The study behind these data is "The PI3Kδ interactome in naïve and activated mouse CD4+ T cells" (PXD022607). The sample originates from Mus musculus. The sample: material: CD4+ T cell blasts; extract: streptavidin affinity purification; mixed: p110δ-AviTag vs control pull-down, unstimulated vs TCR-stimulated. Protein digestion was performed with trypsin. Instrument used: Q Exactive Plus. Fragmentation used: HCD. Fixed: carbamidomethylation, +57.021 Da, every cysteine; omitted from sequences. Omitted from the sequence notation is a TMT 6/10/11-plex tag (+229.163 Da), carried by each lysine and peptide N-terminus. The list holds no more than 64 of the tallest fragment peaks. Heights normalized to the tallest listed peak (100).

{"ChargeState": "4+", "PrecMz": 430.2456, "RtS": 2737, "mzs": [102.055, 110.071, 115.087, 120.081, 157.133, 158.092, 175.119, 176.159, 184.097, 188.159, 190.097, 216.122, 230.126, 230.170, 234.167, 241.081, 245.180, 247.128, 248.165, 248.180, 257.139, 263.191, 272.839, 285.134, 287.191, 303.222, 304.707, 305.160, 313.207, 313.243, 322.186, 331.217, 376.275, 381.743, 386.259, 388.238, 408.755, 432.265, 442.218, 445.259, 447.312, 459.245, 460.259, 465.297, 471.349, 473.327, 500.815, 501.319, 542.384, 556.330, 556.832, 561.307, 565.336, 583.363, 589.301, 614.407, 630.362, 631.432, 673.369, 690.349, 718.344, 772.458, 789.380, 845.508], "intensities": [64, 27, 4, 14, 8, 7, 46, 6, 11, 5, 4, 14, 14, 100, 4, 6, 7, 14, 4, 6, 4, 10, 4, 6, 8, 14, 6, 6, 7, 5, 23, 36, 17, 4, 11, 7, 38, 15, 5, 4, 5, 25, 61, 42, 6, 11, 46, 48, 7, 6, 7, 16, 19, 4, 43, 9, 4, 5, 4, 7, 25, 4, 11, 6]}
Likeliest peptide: TEEEALKHFR (confidence 99%)
Modifications: only the fixed ones | Molecular formula: C71[13C]8H126N18[15N]2O22 | Theoretical neutral mass: 1716.9565 Da | Precursor error: -1.8 ppm | Backbone bonds with an ion: 9 of 9 | Measured neutral mass: 1716.953 Da | Order not shown by the fragments: none
Peak assignments:
102.055 immonium E
110.071 immonium H
120.081 immonium F
158.092 y1-NH3
175.119 y1
230.126 y3^2
230.170 intact tag
257.139 internal HF-CO
272.839 y4^3
285.134 internal HF
303.222 a1
305.160 y2-NH3
322.186 y2
331.217 b1
408.755 y4^2
432.265 a2
442.218 y3-NH3
459.245 y3
460.259 b2
465.297 y5^2
471.349 internal LK
500.815 y6^2
501.319 y6^2 iso1
542.384 internal ALK
556.330 y7-H2O^2
556.832 y7-H2O^2 iso1
561.307 a3
565.336 y7^2
589.301 b3
630.362 b7^2
690.349 a4
718.344 b4
789.380 b5